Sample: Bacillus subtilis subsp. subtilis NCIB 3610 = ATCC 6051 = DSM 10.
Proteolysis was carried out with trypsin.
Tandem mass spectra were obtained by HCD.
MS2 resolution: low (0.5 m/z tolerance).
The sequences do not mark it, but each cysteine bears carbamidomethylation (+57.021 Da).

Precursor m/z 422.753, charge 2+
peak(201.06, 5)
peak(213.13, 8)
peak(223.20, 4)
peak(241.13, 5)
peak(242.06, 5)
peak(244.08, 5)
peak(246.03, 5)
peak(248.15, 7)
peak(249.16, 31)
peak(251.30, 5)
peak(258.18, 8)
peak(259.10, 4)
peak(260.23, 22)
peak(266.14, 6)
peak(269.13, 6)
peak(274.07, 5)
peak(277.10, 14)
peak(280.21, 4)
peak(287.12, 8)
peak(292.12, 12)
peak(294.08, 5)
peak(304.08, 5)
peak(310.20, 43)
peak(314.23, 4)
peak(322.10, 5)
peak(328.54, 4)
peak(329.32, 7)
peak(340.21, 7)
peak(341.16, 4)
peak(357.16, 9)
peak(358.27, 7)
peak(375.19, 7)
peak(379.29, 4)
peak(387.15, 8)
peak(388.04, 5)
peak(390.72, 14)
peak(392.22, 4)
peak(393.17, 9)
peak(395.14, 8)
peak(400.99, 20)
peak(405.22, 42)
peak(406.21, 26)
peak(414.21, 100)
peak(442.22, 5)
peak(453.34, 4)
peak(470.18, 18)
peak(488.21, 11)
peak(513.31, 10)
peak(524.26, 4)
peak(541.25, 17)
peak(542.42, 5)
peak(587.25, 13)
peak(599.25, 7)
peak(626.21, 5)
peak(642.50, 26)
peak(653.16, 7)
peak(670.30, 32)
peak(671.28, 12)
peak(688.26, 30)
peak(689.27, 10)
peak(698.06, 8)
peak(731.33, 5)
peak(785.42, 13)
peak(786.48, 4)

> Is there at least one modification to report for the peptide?
Nope.

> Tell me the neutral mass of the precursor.
With 1.00728 as the proton mass, (m/z − 1.00728) × 2 = 843.491 Da.

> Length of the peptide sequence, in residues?
It has 7 residues.

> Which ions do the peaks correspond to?
* 304.08 = y2
* 375.19 = y3
* 488.21 = y4
* 587.25 = y5
* 688.26 = y6
* 258.18 = b2
* 357.16 = b3
* 541.25 = b5
* 670.30 = b6
* 287.12 = y2-NH3
* 241.13 = b2-NH3
* 340.21 = b3-NH3
* 524.26 = b5-NH3
* 442.22 = a4
* 513.31 = a5
* 470.18 = b4 or y4-H2O
* 542.42 = b5 M+1
* 689.27 = y6 M+1

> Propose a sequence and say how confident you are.
RTVLAER
Reliability: high
Alternative assignments: none

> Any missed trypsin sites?
1, located after R1.